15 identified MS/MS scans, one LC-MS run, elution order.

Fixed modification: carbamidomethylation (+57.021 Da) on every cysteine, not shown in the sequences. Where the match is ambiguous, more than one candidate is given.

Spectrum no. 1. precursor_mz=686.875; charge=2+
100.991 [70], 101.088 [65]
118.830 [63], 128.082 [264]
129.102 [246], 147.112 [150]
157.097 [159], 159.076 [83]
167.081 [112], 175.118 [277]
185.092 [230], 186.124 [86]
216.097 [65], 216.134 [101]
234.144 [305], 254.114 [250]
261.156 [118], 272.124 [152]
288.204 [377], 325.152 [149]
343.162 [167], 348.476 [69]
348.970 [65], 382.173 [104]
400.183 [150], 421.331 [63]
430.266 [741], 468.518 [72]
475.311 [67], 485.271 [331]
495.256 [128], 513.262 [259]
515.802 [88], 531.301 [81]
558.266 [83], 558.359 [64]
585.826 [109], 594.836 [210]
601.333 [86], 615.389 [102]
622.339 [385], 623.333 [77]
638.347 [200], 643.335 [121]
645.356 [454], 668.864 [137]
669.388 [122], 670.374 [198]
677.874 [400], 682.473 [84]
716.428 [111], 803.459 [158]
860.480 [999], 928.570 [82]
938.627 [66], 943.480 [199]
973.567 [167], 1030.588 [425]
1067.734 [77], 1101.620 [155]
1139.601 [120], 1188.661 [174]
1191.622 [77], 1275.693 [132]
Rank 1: PSSAGLGSTGKPVSK
Assignment confidence: 0.99
Chemical formula: C58H101N17O21
Annotated peaks: 147.11 y1, 234.14 y2, 430.27 y4, 558.36 y5, 615.39 y6, 716.43 y7, 803.46 y8, 860.48 y9, 973.57 y10, 1030.59 y11, 515.80 y11^2, 1101.62 y12, 1188.66 y13, 594.84 y13^2, 1275.69 y14, 638.35 y14^2, 185.09 b2, 272.12 b3, 343.16 b4, 400.18 b5, 513.26 b6, 943.48 b11, 1139.60 b13, 129.10 y1-H2O, 216.13 y2-H2O, 585.83 y13-H2O^2, 167.08 b2-H2O, 254.11 b3-H2O, 325.15 b4-H2O, 382.17 b5-H2O, 495.26 b6-H2O, 157.10 a2, 485.27 a6, 677.87 prec-H2O^2, 159.08 int SA, 186.12 int GK, 216.10 int SAG

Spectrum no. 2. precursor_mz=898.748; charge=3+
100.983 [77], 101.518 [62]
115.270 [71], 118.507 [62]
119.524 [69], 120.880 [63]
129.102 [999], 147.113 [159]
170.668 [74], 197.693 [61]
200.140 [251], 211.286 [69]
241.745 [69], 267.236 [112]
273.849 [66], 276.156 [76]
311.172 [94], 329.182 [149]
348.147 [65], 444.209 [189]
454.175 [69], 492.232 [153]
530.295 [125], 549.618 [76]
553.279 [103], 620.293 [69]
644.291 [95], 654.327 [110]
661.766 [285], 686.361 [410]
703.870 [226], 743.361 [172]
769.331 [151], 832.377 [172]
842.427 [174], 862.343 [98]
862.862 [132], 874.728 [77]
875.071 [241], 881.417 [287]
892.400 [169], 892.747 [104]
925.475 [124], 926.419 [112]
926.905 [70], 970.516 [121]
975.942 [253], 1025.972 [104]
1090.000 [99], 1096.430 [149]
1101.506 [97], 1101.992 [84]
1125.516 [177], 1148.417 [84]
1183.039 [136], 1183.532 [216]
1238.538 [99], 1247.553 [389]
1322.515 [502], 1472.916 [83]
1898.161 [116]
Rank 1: AKEDAEVVKGESKPESSEEGDESEK isolated at M+1
Assignment confidence: 0.99
Chemical formula: C109H177N29O50
Annotated peaks: 147.11 y1, 276.16 y2, 492.23 y4, 1096.43 y10, 1322.52 y12, 661.77 y12^2, 769.33 y14^2, 975.94 y18^2, 1090.00 y20^2, 1125.52 y21^2, 1183.04 y22^2, 1247.55 y23^2, 200.14 b2, 329.18 b3, 444.21 b4, 644.29 b6, 743.36 b7, 842.43 b8, 970.52 b9, 686.36 b13^2, 1101.51 b21^2, 129.10 y1-H2O, 1238.54 y23-H2O^2, 311.17 b3-H2O, 892.75 prec-NH3^3, 1183.53 y22^2 M+1

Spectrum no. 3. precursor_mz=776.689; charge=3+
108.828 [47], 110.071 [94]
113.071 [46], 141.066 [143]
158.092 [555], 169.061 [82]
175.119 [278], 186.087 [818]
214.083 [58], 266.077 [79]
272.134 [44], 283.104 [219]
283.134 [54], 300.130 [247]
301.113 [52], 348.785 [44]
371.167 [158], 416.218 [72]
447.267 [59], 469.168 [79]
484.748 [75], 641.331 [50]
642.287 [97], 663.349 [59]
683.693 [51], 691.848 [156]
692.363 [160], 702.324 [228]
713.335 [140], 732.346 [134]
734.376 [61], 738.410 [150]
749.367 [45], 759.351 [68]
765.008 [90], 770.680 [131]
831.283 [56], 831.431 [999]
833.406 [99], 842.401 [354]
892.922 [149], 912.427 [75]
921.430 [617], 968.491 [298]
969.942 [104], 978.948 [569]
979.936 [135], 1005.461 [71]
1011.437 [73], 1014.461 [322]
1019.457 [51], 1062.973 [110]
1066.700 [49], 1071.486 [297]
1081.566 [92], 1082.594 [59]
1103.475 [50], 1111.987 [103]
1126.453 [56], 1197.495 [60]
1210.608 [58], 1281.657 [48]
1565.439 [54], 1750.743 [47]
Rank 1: NANADGTEGDTAELHPASESGKR isolated at M+1
Assignment confidence: 0.99
Chemical formula: C92H147N31O40
Annotated peaks: 175.12 y1, 447.27 y4, 663.35 y6, 734.38 y7, 831.43 y8, 416.22 y8^2, 968.49 y9, 484.75 y9^2, 1081.57 y10, 1210.61 y11, 1281.66 y12, 641.33 y12^2, 691.85 y13^2, 749.37 y14^2, 842.40 y16^2, 892.92 y17^2, 921.43 y18^2, 978.95 y19^2, 1014.46 y20^2, 1071.49 y21^2, 186.09 b2, 300.13 b3, 371.17 b4, 912.43 y18-H2O^2, 969.94 y19-H2O^2, 1005.46 y20-H2O^2, 1062.97 y21-NH3^2, 169.06 b2-NH3, 283.10 b3-NH3, 469.17 b5-NH3, 158.09 a2, 272.13 a3, 770.68 prec-NH3^3, 301.11 int NAD, 110.07 imm H

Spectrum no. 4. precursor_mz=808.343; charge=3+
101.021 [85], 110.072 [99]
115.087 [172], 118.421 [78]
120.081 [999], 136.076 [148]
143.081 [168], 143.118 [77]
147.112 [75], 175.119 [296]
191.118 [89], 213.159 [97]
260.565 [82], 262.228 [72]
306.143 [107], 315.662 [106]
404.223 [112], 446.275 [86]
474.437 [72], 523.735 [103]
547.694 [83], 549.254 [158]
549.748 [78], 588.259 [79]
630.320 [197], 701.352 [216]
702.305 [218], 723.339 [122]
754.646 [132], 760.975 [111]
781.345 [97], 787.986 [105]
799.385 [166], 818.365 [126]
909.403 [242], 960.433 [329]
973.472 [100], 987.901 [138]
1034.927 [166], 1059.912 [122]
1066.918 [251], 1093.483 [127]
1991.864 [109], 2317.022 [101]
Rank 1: AAFGTDNQM[+15.9949]NCVHGSDAPESAAR isolated at M+1
Assignment confidence: 0.90
Chemical formula: C96H148N32O38S2
Annotated peaks: 175.12 y1, 404.22 y4, 630.32 y6, 315.66 y6^2, 701.35 y7, 960.43 y10, 549.25 y11^2, 987.90 y18^2, 143.08 b2, 115.09 a2, 306.14 int FGT, 110.07 imm H, 120.08 imm F

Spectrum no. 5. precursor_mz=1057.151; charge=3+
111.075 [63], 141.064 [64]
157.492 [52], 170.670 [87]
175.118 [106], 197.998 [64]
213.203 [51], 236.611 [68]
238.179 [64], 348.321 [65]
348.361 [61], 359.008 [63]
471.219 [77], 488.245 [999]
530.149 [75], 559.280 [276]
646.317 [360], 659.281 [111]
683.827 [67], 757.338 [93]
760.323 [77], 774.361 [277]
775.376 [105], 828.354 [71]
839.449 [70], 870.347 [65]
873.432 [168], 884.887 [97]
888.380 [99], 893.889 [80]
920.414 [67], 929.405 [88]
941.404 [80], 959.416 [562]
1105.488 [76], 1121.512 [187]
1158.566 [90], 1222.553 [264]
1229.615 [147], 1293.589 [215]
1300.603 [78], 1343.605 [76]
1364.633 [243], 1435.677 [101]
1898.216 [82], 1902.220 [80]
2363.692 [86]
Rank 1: FSHDTATQAPTETTGSTAAATTM[+15.9949]VQSAPSER isolated at M+1
Assignment confidence: 0.99
Chemical formula: C129H206N38O53S
Annotated peaks: 175.12 y1, 488.25 y4, 559.28 y5, 646.32 y6, 774.36 y7, 873.43 y8, 1121.51 y10, 1222.55 y11, 1293.59 y12, 1364.63 y13, 1435.68 y14, 1105.49 y22^2, 659.28 b6, 760.32 b7, 888.38 b8, 959.42 b9, 471.22 y4-NH3, 757.34 y7-NH3, 1158.57 y11-CH4SO, 941.40 b9-H2O, 893.89 b18-H2O^2, 929.41 b19-H2O^2

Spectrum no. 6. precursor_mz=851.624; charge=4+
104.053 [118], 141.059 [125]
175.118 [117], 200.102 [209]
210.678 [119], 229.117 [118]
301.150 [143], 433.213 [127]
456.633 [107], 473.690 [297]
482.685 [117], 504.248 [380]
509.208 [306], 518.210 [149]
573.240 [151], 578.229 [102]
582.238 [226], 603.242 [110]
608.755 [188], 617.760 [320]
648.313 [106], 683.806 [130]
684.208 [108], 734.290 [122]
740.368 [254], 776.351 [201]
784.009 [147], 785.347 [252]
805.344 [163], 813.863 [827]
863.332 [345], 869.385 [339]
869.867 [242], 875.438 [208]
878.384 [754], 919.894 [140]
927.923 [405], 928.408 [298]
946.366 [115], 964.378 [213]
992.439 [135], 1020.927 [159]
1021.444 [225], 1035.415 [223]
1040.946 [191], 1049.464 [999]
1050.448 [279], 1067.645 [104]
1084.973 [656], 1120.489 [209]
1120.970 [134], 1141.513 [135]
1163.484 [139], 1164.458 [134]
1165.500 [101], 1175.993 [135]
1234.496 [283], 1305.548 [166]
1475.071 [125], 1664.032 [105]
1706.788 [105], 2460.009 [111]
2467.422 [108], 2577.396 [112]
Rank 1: MRDAEMETAQAAGGEVEGGEQNGGSAEHVANGSR isolated at M+1
Assignment confidence: 0.99
Chemical formula: C132H212N46O56S2
Annotated peaks: 175.12 y1, 433.21 y4, 504.25 y5, 740.37 y7, 1141.51 y12, 785.35 y16^2, 813.86 y17^2, 878.38 y18^2, 927.92 y19^2, 992.44 y20^2, 1020.93 y21^2, 1049.46 y22^2, 1084.97 y23^2, 1120.49 y24^2, 603.24 b5, 734.29 b6, 863.33 b7, 964.38 b8, 482.69 b8^2, 1035.42 b9, 518.21 b9^2, 1163.48 b10, 582.24 b10^2, 1234.50 b11, 617.76 b11^2, 1305.55 b12, 683.81 y14-NH3^2, 776.35 y16-H2O^2, 805.34 y17-NH3^2, 869.39 y18-H2O^2, 869.87 y18-NH3^2, 1040.95 y22-NH3^2, 1175.99 y25-NH3^2, 946.37 b8-H2O, 473.69 b8-H2O^2, 509.21 b9-H2O^2, 573.24 b10-H2O^2, 608.76 b11-H2O^2, 200.10 int AQ, 229.12 int EV, 301.15 int TAQ, 104.05 imm M

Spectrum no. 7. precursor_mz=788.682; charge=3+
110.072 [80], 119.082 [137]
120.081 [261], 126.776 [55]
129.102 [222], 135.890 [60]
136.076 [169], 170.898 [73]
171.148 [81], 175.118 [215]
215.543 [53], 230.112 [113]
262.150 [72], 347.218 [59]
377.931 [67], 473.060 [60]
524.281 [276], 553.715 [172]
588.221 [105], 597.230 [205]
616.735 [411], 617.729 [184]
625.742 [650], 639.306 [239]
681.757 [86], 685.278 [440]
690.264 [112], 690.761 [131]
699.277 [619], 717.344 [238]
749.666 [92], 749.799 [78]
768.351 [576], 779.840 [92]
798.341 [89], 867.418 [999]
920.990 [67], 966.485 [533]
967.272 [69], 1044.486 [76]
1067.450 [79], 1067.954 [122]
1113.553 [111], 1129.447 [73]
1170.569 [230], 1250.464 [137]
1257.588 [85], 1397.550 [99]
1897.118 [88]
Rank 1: TQDGHHNSDNSGFVVEDYVSR isolated at M+1
Assignment confidence: 0.99
Chemical formula: C98H143N31O38
Annotated peaks: 175.12 y1, 262.15 y2, 524.28 y4, 639.31 y5, 768.35 y6, 867.42 y7, 966.49 y8, 1113.55 y9, 1170.57 y10, 1257.59 y11, 1067.45 y19^2, 230.11 b2, 553.72 b10^2, 597.23 b11^2, 1250.46 b12, 625.74 b12^2, 1397.55 b13, 699.28 b13^2, 798.34 b15^2, 588.22 b11-H2O^2, 616.74 b12-H2O^2, 690.26 b13-H2O^2, 690.76 b13-NH3^2, 110.07 imm H, 120.08 imm F, 136.08 imm Y, 1067.95 y19^2 M+1

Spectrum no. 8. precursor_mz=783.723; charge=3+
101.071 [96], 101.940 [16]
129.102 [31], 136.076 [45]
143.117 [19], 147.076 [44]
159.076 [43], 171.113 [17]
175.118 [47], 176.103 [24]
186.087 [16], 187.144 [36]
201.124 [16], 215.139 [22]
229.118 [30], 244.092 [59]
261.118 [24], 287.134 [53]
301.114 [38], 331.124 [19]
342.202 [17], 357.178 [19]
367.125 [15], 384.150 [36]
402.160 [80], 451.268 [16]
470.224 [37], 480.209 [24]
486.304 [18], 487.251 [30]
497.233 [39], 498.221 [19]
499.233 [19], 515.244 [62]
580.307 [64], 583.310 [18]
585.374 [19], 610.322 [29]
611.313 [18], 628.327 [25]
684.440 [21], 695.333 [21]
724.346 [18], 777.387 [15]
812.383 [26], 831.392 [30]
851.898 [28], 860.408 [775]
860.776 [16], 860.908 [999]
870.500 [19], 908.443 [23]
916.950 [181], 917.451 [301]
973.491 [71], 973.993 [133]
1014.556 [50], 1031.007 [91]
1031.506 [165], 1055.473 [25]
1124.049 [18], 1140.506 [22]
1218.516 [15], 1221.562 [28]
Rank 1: TGQDLLPMNRPTAQEDEIYR isolated at M+2
Assignment confidence: 0.90
Chemical formula: C99H159N29O35S
Annotated peaks: 175.12 y1, 451.27 y3, 580.31 y4, 695.33 y5, 1221.56 y10, 860.41 y14^2, 916.95 y15^2, 973.49 y16^2, 1031.01 y17^2, 159.08 b2, 287.13 b3, 402.16 b4, 515.24 b5, 628.33 b6, 851.90 y14-NH3^2, 908.44 y15-NH3^2, 384.15 b4-H2O, 497.23 b5-H2O, 498.22 b5-NH3, 610.32 b6-H2O, 487.25 a5, 186.09 int GQ, 201.12 int DL-CO, 229.12 int DL, 244.09 int QD, 301.11 int GQD, 342.20 int DLL, 357.18 int QDL, 101.07 imm Q, 136.08 imm Y, 860.91 y14^2 M+1, 917.45 y15^2 M+1, 973.99 y16^2 M+1, 1031.51 y17^2 M+1

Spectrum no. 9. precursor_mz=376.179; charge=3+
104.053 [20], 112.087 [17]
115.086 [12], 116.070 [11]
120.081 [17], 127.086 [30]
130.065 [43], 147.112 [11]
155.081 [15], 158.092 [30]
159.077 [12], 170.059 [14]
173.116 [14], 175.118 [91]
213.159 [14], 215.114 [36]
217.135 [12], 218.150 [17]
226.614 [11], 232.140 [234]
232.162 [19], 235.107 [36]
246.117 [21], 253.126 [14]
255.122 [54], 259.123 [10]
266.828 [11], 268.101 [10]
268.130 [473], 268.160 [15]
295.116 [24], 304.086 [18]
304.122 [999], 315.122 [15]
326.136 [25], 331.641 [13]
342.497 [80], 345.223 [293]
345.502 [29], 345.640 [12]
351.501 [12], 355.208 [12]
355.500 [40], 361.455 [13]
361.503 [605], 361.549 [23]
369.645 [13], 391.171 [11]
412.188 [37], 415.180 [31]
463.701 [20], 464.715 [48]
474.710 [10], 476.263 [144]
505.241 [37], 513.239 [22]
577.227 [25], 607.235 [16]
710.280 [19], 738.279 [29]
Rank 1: TPVSLDMLGR + a calcium ion in place of two protons (+37.947 Da) (site open)
Assignment confidence: 0.90
Annotated peaks: 175.12 y1, 232.14 y2, 345.22 y3, 173.12 y3^2, 476.26 y4, 315.12 y5^2, 415.18 y7^2, 464.72 y8^2, 513.24 y9^2, 342.50 y9^3, 158.09 y1-NH3, 215.11 y2-NH3, 104.05 imm M, 112.09 imm R-NH3

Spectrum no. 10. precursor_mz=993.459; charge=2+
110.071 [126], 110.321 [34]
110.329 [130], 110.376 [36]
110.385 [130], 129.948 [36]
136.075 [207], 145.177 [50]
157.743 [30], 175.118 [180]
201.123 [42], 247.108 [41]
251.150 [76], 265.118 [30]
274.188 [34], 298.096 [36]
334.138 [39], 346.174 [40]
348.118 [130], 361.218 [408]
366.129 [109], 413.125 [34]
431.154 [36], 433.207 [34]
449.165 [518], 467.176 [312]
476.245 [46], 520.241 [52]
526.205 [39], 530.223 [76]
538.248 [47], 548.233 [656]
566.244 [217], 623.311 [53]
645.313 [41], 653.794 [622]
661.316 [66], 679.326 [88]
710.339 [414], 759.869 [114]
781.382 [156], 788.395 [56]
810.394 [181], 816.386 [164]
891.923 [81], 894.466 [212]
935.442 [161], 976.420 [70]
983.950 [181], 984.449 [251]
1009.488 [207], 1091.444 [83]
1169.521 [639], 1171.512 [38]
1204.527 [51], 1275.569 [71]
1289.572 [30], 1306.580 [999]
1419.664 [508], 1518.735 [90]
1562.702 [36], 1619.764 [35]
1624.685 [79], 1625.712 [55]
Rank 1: DSYTVIHCDLASFDSVR isolated at M+1
Assignment confidence: 0.99
Chemical formula: C85H129N23O30S
Annotated peaks: 175.12 y1, 274.19 y2, 361.22 y3, 476.25 y4, 623.31 y5, 710.34 y6, 781.38 y7, 894.47 y8, 1009.49 y9, 1169.52 y10, 1306.58 y11, 653.79 y11^2, 1419.66 y12, 1518.74 y13, 759.87 y13^2, 810.39 y14^2, 891.92 y15^2, 935.44 y16^2, 366.13 b3, 467.18 b4, 566.24 b5, 679.33 b6, 816.39 b7, 976.42 b8, 1091.44 b9, 1204.53 b10, 1275.57 b11, 1624.69 b14, 348.12 b3-H2O, 449.17 b4-H2O, 548.23 b5-H2O, 661.32 b6-H2O, 538.25 a5, 788.40 a7, 983.95 prec-H2O^2, 984.45 prec-NH3^2, 201.12 int TV, 247.11 int YT-H2O, 251.15 int IH, 265.12 int YT, 298.10 int HC, 413.13 int HCD, 526.21 int IHCD, 110.07 imm H, 136.08 imm Y

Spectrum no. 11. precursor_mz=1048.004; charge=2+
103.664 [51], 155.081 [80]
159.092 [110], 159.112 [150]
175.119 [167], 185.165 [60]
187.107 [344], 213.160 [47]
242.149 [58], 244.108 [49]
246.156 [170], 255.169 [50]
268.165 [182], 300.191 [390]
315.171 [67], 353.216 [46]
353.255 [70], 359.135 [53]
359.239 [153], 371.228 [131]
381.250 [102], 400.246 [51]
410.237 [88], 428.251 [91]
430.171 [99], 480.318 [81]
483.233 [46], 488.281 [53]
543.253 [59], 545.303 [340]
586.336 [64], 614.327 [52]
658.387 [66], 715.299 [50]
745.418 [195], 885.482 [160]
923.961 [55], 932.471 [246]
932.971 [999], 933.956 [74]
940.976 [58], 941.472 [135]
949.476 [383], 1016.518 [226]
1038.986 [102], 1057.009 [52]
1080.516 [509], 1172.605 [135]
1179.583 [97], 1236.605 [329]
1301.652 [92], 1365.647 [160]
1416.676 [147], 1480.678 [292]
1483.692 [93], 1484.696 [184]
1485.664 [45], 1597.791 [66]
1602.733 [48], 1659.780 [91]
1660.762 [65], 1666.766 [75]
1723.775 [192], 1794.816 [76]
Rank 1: SVIAGWDEGVMGM[+15.9949]SIGEIAR isolated at M+1
Assignment confidence: 0.99
Chemical formula: C89H144N24O30S2
Annotated peaks: 175.12 y1, 246.16 y2, 359.24 y3, 488.28 y4, 545.30 y5, 658.39 y6, 745.42 y7, 949.48 y9, 1080.52 y10, 1179.58 y11, 1236.61 y12, 1365.65 y13, 1480.68 y14, 1666.77 y15, 1723.78 y16, 1794.82 y17, 187.11 b2, 300.19 b3, 371.23 b4, 428.25 b5, 614.33 b6, 885.48 y9-CH4SO, 1016.52 y10-CH4SO, 1172.61 y12-CH4SO, 1301.65 y13-CH4SO, 1416.68 y14-CH4SO, 1659.78 y16-CH4SO, 353.22 b4-H2O, 410.24 b5-H2O, 159.11 a2, 586.34 a6, 1038.99 prec-NH3^2, 185.17 int VI-CO, 213.16 int VI, 242.15 int IAG, 244.11 int GW, 359.14 int GWD, 430.17 int AGWD, 159.09 imm W

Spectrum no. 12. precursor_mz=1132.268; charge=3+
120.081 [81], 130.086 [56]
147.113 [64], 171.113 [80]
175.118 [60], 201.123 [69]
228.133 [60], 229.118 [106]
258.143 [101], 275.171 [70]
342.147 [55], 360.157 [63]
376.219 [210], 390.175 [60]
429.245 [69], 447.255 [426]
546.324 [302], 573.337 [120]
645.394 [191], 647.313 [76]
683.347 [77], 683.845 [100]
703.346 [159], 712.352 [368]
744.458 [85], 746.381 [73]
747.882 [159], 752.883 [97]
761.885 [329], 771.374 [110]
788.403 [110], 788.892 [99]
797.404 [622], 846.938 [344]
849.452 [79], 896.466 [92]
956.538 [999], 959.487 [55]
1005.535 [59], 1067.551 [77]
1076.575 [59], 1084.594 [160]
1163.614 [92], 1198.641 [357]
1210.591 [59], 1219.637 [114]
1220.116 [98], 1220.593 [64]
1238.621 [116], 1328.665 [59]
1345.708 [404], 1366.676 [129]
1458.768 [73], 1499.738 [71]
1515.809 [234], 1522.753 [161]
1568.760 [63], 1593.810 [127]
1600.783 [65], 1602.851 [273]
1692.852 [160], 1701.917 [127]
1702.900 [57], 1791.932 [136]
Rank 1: EVMASPRPEQLQGVAVVSGLFNQPDVVVATQK isolated at M+1
Assignment confidence: 0.99
Chemical formula: C149H245N41O47S
Annotated peaks: 147.11 y1, 275.17 y2, 376.22 y3, 447.26 y4, 546.32 y5, 645.39 y6, 744.46 y7, 956.54 y9, 1084.59 y10, 1198.64 y11, 1345.71 y12, 1515.81 y14, 1602.85 y15, 1701.92 y16, 229.12 b2, 360.16 b3, 771.37 b7, 1238.62 b11, 1366.68 b12, 683.85 b12^2, 712.35 b13^2, 1522.75 b14, 761.89 b14^2, 1593.81 b15, 797.40 b15^2, 1692.85 b16, 846.94 b16^2, 1791.93 b17, 896.47 b17^2, 1219.64 b23^2, 130.09 y1-NH3, 258.14 y2-NH3, 429.25 y4-H2O, 1328.67 y12-NH3, 342.15 b3-H2O, 1220.59 b11-H2O, 703.35 b13-H2O^2, 752.88 b14-H2O^2, 788.40 b15-H2O^2, 788.89 b15-NH3^2, 959.49 b19-H2O^2, 201.12 a2, 171.11 int VA, 228.13 int GVA, 390.18 int FNQ, 120.08 imm F

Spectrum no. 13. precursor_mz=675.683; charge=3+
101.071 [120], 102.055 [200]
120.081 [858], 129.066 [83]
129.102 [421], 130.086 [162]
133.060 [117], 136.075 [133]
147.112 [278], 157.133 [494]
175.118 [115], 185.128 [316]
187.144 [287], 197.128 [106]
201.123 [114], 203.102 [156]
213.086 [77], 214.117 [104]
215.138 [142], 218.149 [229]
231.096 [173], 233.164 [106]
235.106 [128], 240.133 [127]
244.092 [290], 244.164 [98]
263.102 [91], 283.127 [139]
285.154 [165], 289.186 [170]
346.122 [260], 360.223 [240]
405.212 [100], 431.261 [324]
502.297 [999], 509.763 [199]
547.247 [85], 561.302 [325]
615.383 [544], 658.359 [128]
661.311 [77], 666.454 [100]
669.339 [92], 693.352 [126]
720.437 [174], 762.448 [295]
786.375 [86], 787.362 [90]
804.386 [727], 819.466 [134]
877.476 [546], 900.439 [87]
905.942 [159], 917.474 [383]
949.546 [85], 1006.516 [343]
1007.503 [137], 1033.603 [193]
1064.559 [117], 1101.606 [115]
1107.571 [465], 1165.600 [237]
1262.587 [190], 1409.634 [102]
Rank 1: KEFGVDQITEDFIAAAAAK isolated at M+1
Assignment confidence: 0.99
Chemical formula: C91H142N22O30
Annotated peaks: 147.11 y1, 218.15 y2, 289.19 y3, 360.22 y4, 431.26 y5, 502.30 y6, 615.38 y7, 762.45 y8, 877.48 y9, 1006.52 y10, 1107.57 y11, 405.21 b3, 561.30 b5, 804.39 b7, 917.47 b8, 509.76 b9^2, 1262.59 b11, 129.10 y1-H2O, 130.09 y1-NH3, 201.12 y2-NH3, 240.13 b2-H2O, 786.38 b7-H2O, 787.36 b7-NH3, 900.44 b8-NH3, 669.34 prec-H2O^3, 157.13 int IA-CO, 185.13 int IA, 187.14 int IT-CO, 197.13 int IT-H2O, 203.10 int TE-CO, 213.09 int TE-H2O, 214.12 int AAA, 215.14 int IT, 231.10 int TE, 235.11 int DF-CO, 244.09 int DQ, 263.10 int DF, 285.15 int AAAA, 346.12 int TED, 101.07 imm Q, 102.06 imm E, 120.08 imm F

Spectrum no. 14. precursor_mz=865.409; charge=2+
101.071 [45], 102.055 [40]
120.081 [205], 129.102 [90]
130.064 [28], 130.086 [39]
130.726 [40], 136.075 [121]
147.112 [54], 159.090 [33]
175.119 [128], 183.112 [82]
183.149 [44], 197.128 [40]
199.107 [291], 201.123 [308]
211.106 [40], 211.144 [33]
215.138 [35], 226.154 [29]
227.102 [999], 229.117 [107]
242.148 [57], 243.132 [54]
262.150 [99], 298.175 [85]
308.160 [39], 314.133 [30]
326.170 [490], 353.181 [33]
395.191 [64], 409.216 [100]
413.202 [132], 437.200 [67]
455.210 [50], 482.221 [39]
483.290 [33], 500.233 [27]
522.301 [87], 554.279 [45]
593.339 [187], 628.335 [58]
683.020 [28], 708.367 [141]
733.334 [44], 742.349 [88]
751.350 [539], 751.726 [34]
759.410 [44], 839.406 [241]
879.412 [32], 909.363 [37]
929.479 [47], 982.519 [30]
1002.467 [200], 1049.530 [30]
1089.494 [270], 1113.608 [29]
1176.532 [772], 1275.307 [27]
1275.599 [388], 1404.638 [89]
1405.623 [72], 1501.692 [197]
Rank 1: EVPEVSSYMN[+0.9840]ALFSR
Assignment confidence: 0.99
Chemical formula: C76H116N18O26S
Annotated peaks: 175.12 y1, 262.15 y2, 409.22 y3, 522.30 y4, 593.34 y5, 708.37 y6, 839.41 y7, 1002.47 y8, 1089.49 y9, 1176.53 y10, 1275.60 y11, 1404.64 y12, 1501.69 y13, 751.35 y13^2, 229.12 b2, 326.17 b3, 455.21 b4, 554.28 b5, 742.35 y13-H2O^2, 211.11 b2-H2O, 308.16 b3-H2O, 437.20 b4-H2O, 102.06 a1, 201.12 a2, 298.18 a3, 197.13 int VP, 199.11 int PE-CO, 227.10 int PE, 413.20 int PEVS, 500.23 int PEVSS, 120.08 imm F, 136.08 imm Y

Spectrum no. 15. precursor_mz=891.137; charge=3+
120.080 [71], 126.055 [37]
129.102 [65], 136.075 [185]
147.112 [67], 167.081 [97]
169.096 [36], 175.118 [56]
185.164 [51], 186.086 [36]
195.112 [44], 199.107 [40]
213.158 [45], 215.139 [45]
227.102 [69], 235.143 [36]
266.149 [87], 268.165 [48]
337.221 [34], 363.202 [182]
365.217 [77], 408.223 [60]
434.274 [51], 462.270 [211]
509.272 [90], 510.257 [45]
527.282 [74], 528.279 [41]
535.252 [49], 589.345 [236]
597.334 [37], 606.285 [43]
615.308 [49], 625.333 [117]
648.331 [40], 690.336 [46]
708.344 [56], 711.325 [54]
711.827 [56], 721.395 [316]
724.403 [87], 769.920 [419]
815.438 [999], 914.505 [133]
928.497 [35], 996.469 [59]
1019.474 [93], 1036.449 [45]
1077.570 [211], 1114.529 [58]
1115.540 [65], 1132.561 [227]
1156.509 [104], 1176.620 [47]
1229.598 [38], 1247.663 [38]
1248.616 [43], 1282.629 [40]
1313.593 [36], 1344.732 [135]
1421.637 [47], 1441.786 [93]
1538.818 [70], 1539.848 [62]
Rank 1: ELANVYSGGQLPPPAVYVPEPIFGR isolated at M+1
Assignment confidence: 0.99
Chemical formula: C125H188N30O35
Annotated peaks: 175.12 y1, 589.35 y5, 815.44 y7, 408.22 y7^2, 914.51 y8, 1077.57 y9, 1176.62 y10, 1247.66 y11, 1344.73 y12, 1441.79 y13, 721.40 y13^2, 1538.82 y14, 769.92 y14^2, 527.28 b5, 690.34 b6, 1019.47 b10, 1132.56 b11, 1229.60 b12, 509.27 b5-H2O, 510.26 b5-NH3, 1115.54 b11-NH3, 215.14 a2, 169.10 int PA, 186.09 int AN, 195.11 int PP, 199.11 int PE-CO, 227.10 int PE, 266.15 int PPA, 268.17 int PAV, 363.20 int PPPA, 365.22 int PPAV, 462.27 int PPPAV, 528.28 int PPAVY, 625.33 int PPPAVY, 120.08 imm F, 136.08 imm Y

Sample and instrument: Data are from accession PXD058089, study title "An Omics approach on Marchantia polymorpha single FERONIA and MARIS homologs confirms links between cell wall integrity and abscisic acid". The sample material stems from Marchantia polymorpha. Experimental condition: run type: fraction series; material: thallus with rhizoids; pooled conditions: Tak-1, Tak-2, Mpfer-1, Mpmri-1; extract: strong cation exchange fractionation; fraction: SCX fraction 7. For digestion, trypsin was used. How were the spectra acquired? On Q Exactive Plus, using HCD.